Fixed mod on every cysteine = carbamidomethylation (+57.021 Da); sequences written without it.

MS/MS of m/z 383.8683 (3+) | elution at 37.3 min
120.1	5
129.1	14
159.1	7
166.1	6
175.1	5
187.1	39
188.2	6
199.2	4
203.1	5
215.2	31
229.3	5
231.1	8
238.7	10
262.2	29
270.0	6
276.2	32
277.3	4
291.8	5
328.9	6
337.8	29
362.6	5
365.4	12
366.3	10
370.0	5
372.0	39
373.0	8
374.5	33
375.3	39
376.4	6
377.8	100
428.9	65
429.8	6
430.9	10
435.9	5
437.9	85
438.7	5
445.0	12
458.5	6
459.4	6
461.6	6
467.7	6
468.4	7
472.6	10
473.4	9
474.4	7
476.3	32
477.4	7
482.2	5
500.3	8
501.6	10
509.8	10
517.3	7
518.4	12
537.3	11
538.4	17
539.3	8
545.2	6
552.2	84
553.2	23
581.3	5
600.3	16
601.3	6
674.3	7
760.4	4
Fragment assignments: 377.8 -> precursor-H2O+++, 437.9 -> y(8)++, 375.3 -> y(3), 187.1 -> b(3)++, 276.2 -> b(2), 476.3 -> y(4), 262.2 -> y(2), 337.8 -> b(6)++, 445.0 -> b(8)++, 238.7 -> y(4)++, 674.3 -> b(6), 477.4 -> y(4) 13C, 376.4 -> y(3) 13C, 545.2 -> b(5), 175.1 -> y(1)
Leading candidate: FKPGDETLSR (prob. 0.99)
Mods: none
Calculated monoisotopic mass: 1148.5826 Da
Error: +0.4 ppm
Explained intensity: 42%
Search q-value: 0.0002
Observed mass: 1148.583 Da
Stretches of unproven order: F1-K2, G4-D5

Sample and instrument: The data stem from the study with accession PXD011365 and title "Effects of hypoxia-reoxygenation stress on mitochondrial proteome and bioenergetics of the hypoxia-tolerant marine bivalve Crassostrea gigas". The sample under study is from Magallana gigas. Experimental condition: material: gill mitochondria; extract: phosphoprotein-enriched mitochondrial proteins. Protease for the digest: trypsin. Note that fragmentation was by CID. Expect fragment mass errors of up to 0.5 m/z.